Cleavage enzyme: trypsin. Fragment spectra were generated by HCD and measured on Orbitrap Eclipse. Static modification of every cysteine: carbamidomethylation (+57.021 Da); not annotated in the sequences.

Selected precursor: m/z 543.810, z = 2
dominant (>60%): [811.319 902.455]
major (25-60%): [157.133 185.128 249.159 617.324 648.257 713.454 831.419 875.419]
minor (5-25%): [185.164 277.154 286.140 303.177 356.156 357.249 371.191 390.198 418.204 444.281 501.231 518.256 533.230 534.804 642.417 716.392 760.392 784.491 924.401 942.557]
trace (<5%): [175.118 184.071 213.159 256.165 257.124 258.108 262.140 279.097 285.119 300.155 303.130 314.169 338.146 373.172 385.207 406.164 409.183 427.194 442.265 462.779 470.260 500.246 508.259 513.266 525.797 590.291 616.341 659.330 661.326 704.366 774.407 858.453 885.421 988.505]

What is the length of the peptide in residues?
Peptide length = 12 residues.

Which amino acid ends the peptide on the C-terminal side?
Lysine, written K.

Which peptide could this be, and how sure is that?
GSGTAAVVSPIK
Probability correct: 99%

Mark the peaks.
713.454 y7+ | 784.491 y8+ | 642.417 y6+ | 444.281 y4+ | 357.249 y3+ | 534.804 precursor-H2O++ | 942.557 y10+ | 356.156 b5-H2O+ | 427.194 b6-H2O+ | 303.130 b4+ | 462.779 y10-H2O++ | 285.119 b4-H2O+ | 184.071 b3-H2O+

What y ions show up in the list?
y3, y4, y6, y7, y8 and y10.

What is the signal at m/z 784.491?
The annotation at m/z 784.491 is y8+, which stands for the last 8 residues (AAVVSPIK), charge 1+.

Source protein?
Branched-chain-amino-acid aminotransferase, mitochondrial (BAT1, P38891), residues 331 to 342.

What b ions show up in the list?
b4.